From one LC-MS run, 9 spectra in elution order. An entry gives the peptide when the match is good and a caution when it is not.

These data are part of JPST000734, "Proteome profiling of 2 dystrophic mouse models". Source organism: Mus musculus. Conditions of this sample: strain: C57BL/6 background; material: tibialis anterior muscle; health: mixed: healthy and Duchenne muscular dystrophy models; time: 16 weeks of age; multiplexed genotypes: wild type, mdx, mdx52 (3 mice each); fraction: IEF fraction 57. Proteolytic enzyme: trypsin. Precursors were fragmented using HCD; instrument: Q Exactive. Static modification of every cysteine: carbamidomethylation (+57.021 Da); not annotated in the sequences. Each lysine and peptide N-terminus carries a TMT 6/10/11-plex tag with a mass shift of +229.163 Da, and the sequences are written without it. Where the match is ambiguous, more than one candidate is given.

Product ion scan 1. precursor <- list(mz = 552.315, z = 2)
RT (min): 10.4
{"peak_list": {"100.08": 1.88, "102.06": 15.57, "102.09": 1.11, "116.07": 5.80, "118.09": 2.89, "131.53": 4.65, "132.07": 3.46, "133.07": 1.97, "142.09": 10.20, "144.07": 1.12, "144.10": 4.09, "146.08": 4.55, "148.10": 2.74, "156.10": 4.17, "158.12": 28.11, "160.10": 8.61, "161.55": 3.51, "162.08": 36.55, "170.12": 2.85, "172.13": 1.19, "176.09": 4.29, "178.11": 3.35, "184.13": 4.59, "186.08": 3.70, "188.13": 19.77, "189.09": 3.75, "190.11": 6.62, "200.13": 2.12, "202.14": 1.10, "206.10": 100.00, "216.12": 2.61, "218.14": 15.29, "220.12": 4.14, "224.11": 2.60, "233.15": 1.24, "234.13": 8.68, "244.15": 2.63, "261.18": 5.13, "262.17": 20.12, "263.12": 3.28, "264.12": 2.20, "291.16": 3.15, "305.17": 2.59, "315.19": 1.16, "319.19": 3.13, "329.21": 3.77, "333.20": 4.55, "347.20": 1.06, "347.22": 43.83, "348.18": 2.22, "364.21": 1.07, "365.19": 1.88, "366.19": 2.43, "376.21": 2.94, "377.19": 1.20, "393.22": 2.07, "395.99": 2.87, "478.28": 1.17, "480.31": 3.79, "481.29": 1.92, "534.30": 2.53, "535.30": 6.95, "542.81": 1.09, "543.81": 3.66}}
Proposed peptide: unknown

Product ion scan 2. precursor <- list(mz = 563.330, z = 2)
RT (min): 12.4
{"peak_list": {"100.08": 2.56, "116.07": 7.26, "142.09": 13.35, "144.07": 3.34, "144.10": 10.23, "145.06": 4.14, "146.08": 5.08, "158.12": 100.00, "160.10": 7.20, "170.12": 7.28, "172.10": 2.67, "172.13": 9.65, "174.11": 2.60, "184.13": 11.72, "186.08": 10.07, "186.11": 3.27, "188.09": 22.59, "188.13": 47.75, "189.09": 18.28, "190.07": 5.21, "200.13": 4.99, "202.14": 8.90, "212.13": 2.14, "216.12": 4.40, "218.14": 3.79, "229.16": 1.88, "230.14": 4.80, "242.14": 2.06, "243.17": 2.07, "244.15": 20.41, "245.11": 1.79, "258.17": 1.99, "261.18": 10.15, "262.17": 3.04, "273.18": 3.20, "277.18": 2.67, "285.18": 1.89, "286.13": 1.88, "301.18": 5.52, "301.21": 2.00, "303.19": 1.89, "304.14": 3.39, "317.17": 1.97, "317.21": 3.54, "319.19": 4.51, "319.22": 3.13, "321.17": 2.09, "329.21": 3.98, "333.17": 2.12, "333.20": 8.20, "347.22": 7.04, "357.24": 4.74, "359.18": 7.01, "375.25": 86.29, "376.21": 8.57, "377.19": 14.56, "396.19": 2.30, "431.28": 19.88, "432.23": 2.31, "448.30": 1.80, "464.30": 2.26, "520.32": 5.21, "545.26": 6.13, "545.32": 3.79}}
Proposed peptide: no confident match

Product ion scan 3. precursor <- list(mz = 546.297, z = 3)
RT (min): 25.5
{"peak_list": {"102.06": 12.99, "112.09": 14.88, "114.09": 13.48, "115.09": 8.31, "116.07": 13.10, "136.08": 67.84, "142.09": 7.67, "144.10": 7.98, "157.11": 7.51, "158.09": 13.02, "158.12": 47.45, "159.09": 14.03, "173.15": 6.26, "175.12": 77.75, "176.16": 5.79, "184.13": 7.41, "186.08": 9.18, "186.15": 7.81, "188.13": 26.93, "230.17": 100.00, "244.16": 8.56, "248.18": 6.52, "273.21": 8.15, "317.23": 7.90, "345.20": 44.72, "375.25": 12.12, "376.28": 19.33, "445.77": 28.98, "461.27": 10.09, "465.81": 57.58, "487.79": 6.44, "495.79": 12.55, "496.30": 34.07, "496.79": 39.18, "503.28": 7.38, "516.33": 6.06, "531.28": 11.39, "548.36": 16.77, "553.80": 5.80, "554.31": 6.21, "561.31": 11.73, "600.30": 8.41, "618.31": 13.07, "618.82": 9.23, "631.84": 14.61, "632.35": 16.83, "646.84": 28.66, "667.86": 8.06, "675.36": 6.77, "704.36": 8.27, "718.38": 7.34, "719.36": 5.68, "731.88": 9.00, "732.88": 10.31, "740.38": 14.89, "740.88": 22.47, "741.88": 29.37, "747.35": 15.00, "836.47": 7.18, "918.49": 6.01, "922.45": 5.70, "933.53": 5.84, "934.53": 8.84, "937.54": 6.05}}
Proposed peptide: DWSETGKAER
Posterior probability: 0.98
Taxon: Mus musculus
Matched peaks:
ion	m/z
imm E	102.06
imm R-17	112.09
y(1)-18	157.11
y(1)-17	158.09
imm W	159.09
y(1)	175.12
tag ion	230.17
b(1)	345.20
y(6)^2	445.77
a(2)	503.28
TGK internal	516.33
b(2)	531.28
y(8)^2	553.80
y(8)^2 isotope	554.31
b(3)-18	600.30
b(3)	618.31
b(7)^2	631.84
b(7)^2 isotope	632.35
y(9)^2	646.84
a(4)	719.36
b(9)^2	731.88
b(4)	747.35

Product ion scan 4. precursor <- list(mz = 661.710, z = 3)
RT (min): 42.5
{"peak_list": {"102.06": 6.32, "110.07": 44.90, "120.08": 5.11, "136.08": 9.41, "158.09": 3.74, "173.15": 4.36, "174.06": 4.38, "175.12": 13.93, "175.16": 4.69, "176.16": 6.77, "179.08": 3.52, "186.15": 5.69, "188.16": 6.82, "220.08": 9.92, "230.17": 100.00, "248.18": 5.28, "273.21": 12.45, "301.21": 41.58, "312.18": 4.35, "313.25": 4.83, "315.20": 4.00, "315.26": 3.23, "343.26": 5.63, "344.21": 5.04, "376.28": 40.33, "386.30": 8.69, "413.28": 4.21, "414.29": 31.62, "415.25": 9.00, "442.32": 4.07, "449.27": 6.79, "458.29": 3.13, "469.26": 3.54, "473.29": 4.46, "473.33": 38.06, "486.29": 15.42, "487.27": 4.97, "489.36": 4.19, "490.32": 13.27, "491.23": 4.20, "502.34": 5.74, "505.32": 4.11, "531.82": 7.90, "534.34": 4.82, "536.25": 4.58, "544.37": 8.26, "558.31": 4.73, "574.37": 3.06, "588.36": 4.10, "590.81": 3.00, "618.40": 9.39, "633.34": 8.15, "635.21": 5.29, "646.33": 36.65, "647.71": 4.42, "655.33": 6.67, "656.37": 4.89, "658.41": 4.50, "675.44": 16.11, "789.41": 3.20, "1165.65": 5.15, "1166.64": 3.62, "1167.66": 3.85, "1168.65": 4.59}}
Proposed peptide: no confident match

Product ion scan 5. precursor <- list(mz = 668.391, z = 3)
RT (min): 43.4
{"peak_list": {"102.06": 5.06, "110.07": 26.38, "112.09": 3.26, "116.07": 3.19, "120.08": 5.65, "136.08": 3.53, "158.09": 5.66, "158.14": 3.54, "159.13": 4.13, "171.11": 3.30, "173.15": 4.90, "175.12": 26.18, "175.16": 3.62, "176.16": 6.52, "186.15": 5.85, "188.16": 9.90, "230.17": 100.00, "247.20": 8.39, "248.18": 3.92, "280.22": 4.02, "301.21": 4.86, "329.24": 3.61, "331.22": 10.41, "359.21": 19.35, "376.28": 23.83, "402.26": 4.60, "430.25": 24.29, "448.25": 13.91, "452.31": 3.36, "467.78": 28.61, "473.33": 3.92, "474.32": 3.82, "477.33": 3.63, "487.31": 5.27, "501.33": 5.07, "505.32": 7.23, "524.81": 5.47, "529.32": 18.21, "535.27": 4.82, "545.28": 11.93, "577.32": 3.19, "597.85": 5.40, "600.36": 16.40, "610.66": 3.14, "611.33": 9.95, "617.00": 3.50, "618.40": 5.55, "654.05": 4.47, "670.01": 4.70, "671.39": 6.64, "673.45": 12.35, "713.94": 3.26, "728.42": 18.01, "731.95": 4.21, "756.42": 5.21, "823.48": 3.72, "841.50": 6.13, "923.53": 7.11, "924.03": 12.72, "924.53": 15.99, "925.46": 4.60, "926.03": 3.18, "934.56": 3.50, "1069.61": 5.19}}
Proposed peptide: EAVAAGLLDKETATR
Posterior probability: 0.99
Taxon: Mus musculus
Matched peaks:
ion	m/z
imm E	102.06
imm R-17	112.09
y(1)-17	158.09
y(1)	175.12
tag ion	230.17
a(1)	331.22
b(1)	359.21
a(2)	402.26
b(2)	430.25
y(4)	448.25
y(6)^2	467.78
a(3)	501.33
b(3)	529.32
b(4)	600.36
b(5)	671.39
b(10)^2	713.94
b(6)	728.42
b(7)-18	823.48
b(7)	841.50
y(6)	934.56
b(9)	1069.61

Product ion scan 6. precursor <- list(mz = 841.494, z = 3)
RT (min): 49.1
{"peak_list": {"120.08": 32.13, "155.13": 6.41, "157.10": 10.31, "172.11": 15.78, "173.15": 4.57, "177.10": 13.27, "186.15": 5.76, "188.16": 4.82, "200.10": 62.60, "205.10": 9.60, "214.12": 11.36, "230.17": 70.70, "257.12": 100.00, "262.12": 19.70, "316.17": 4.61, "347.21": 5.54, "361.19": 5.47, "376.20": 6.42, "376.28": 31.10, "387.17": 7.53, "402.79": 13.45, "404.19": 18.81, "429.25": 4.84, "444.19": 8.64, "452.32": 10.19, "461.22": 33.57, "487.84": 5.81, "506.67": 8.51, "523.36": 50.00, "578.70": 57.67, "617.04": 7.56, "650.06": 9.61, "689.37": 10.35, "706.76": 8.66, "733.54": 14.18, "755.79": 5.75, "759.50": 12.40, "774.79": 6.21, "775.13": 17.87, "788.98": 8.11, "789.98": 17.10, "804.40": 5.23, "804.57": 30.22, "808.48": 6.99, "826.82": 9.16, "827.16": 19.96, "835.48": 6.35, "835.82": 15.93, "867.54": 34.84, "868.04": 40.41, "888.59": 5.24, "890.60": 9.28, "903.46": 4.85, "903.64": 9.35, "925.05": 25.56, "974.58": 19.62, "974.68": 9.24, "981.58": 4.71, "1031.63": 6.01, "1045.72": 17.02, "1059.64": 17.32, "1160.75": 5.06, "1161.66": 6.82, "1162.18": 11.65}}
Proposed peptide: not identified

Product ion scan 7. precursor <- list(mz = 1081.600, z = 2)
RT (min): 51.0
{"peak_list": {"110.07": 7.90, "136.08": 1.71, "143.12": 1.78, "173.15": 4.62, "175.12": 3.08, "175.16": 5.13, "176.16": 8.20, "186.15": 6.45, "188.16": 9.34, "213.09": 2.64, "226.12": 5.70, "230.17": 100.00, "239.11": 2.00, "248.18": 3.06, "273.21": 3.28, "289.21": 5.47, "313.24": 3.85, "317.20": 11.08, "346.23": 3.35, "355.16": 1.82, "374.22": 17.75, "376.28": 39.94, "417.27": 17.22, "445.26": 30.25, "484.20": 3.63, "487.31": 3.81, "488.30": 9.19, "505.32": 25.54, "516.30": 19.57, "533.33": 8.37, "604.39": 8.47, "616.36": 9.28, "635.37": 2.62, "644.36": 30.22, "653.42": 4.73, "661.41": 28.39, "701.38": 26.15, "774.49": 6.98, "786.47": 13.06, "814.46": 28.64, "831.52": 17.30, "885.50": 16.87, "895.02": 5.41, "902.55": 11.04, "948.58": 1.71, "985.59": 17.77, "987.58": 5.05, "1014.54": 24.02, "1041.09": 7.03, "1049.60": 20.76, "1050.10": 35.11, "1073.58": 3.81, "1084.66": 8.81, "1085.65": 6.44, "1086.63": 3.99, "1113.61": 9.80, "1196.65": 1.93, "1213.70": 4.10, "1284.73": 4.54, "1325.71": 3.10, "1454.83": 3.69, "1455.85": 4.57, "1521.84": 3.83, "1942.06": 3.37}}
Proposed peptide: SGAAQGLAEVM[+15.9949]AGLGVEK
Posterior probability: 0.99
Taxon: Mus musculus
Matched peaks:
ion	m/z
tag ion	230.17
a(1)	289.21
b(1)	317.20
a(2)	346.23
b(2)	374.22
y(1)	376.28
a(3)	417.27
b(3)	445.26
y(2)-18	487.31
a(4)	488.30
y(2)	505.32
b(4)	516.30
y(3)	604.39
a(5)	616.36
b(5)	644.36
y(4)	661.41
b(6)	701.38
y(5)	774.49
a(7)	786.47
b(7)	814.46
y(6)	831.52
b(8)	885.50
y(7)	902.55
y(8)-64	985.59
b(9)	1014.54
precursor-64^2	1049.60
precursor-64^2 isotope	1050.10
y(9)-64	1084.66
b(10)	1113.61
b(11)-64	1196.65
y(10)-64	1213.70
y(11)-64	1284.73
y(13)-64	1454.83
y(13)-64 isotope	1455.85

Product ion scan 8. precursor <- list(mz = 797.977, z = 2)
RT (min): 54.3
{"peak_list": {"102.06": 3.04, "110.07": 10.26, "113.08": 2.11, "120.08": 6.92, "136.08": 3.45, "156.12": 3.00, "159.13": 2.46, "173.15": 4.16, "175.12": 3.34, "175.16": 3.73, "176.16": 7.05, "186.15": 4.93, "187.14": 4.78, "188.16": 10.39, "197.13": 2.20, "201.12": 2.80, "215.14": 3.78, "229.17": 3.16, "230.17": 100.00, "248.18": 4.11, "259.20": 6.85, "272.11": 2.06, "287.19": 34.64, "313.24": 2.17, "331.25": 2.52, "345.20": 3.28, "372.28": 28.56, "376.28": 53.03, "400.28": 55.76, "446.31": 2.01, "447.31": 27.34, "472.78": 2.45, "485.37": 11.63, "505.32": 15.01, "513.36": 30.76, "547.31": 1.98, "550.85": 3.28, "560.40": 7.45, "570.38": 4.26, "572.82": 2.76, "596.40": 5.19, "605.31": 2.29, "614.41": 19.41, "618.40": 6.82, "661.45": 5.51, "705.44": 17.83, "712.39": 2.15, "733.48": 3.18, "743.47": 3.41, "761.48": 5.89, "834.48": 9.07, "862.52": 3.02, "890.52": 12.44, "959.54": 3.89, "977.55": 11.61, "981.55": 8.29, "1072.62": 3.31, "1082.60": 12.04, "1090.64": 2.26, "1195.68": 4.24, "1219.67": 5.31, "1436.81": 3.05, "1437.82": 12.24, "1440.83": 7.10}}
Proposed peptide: GLITFESLEK
Posterior probability: 0.99
Taxon: Mus musculus
Matched peaks:
ion	m/z
imm E	102.06
imm F	120.08
IT-28 internal	187.14
IT-18 internal	197.13
SL internal	201.12
IT internal	215.14
tag ion	230.17
a(1)	259.20
b(1)	287.19
a(2)	372.28
y(1)	376.28
b(2)	400.28
a(3)	485.37
y(2)	505.32
b(3)	513.36
b(4)-18	596.40
b(4)	614.41
y(3)	618.40
y(4)	705.44
a(5)	733.48
b(5)-18	743.47
b(5)	761.48
y(5)	834.48
a(6)	862.52
b(6)	890.52
b(7)-18	959.54
b(7)	977.55
y(6)	981.55
b(8)-18	1072.62
y(7)	1082.60
b(8)	1090.64
y(8)	1195.68
b(9)	1219.67

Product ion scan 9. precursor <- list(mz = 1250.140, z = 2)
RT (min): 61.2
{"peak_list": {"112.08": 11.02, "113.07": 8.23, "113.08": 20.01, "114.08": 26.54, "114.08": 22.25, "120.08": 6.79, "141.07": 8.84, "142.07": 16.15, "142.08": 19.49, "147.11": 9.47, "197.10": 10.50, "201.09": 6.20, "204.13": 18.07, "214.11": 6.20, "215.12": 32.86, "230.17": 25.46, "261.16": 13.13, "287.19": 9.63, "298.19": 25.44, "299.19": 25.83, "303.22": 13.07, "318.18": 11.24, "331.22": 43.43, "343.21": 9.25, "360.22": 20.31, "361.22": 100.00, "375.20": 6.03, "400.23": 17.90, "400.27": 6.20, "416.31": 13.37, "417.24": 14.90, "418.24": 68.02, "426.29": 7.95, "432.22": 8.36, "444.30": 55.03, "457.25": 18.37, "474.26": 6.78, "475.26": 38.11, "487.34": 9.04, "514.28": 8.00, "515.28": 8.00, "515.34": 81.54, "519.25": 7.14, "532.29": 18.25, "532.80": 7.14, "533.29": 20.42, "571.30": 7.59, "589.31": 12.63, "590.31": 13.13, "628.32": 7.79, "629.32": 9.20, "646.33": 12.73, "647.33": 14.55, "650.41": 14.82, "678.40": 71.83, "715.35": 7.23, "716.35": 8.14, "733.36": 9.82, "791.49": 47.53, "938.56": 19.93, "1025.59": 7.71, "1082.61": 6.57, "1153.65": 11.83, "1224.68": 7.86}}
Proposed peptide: no confident match